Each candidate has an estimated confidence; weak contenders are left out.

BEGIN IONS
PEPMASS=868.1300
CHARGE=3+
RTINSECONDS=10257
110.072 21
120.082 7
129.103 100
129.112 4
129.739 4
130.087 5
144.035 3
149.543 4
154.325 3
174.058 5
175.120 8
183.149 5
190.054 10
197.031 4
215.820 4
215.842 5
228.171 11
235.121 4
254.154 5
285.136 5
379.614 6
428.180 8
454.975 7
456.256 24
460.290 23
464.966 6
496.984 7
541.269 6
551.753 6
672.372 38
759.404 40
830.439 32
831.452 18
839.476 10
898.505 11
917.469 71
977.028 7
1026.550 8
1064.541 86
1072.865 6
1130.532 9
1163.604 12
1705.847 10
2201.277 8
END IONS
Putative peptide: KVTSVVFHPSQDLVFSASPDATIR picked at isotope +1
Certainty: fairly high
Molecular formula: C117H185N31O36; Monoisotopic mass: 2600.3599 Da; Intensity explained: 54%; Backbone bonds with an ion: 9 of 23; Source protein: Pre-mRNA-processing factor 19 (PRPF19, Q9UMS4); Protein positions: 266-289; Protein's organism: Homo sapiens; Neutral mass: 2601.368 Da (M+1 peak); Order not shown by the fragments: K1-V2, T3-L13, P19-D20, A21-I23
Fragment assignments:
  110.072 immonium H
  120.082 immonium F
  175.120 y1
  228.171 b2
  235.121 int HP
  285.136 int FH
  428.180 int PSQD
  460.290 y4
  672.372 y6
  759.404 y7
  830.439 y8
  917.469 y9
  1064.541 y10
  1163.604 y11

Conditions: The analysed material came from Homo sapiens. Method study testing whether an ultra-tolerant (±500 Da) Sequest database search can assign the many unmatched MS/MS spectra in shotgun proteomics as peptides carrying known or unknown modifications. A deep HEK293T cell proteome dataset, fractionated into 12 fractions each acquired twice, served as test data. Conditions of this sample: strain: HEK293T; material: cells; method: Q Exactive, data-dependent MS/MS. Cleavage enzyme: trypsin. The data were collected using HCD fragmentation.